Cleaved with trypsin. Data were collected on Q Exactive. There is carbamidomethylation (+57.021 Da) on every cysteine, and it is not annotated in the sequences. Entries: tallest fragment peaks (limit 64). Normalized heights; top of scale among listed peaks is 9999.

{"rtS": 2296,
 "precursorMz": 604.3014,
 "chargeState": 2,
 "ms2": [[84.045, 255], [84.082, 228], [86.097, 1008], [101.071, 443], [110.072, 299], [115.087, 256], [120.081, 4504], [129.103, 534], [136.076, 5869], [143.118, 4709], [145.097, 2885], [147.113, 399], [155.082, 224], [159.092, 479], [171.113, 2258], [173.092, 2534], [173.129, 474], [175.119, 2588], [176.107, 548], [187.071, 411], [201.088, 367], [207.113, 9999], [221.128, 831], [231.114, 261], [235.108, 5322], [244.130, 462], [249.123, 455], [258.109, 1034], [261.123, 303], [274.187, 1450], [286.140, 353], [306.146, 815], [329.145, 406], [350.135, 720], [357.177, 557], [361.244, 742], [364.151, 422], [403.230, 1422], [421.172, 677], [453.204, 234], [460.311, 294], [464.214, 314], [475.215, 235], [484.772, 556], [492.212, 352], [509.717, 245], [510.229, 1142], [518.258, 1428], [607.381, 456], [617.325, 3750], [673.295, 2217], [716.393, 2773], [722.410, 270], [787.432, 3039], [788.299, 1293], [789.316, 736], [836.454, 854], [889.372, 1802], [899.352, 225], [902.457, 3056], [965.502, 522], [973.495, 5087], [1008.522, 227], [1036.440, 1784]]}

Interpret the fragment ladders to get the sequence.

The precursor ion (m/z 604.3014, charge 2+) has a neutral mass of 1206.588 Da.

For the y series, read from the C-terminus and start from water plus a proton (19.018):
y1 175.119: +156.101 = R
y2 274.187: +99.068 = V
y3 403.230: +129.043 = E
y4 518.258: +115.028 = D
y5 617.325: +99.067 = V
y6 716.393: +99.068 = V
y7 787.432: +71.039 = A
y8 902.457: +115.025 = D
y9 973.495: +71.038 = A
Remainder from the last y ion to MH+: 234.10 = a gap that could be A + Y, or F + S, or H + P

The b series goes from the N-terminus, and its starting value is a proton (1.007):
b2 235.108: +234.101 = a gap that could be A + Y, or F + S, or H + P
b3 306.146: +71.038 = A
b4 421.172: +115.026 = D
b5 492.212: +71.040 = A

Putting the steps together: (234.101 Da)ADAVVDEVR. This is not a full sequence.

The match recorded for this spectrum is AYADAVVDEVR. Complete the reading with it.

234.101 = AY (calculated 234.100)
Its calculated mass is 1206.588 Da, and the precursor gives 1206.588.

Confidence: confident, 99%
Assigned peaks:
- y1, 175.12
- y2, 274.19
- y3, 403.23
- y4, 518.26
- y5, 617.33
- y6, 716.39
- y7, 787.43
- y8, 902.46
- y9, 973.50
- b2, 235.11
- b3, 306.15
- b4, 421.17
- b5, 492.21
- a2, 207.11
- a5, 464.21
- internal AD, 187.07
- internal ADA, 258.11
- internal DAV, 286.14
- internal YAD, 350.14
- internal ADAV, 357.18
- imm. E-H2O, 84.05
- imm. Y, 136.08
Likely interfering peptide: AVFTDYGYDR/2 at m/z 603.77, with b2 171.11, y4 510.23, y5 673.30, y7 889.37, y8 1036.44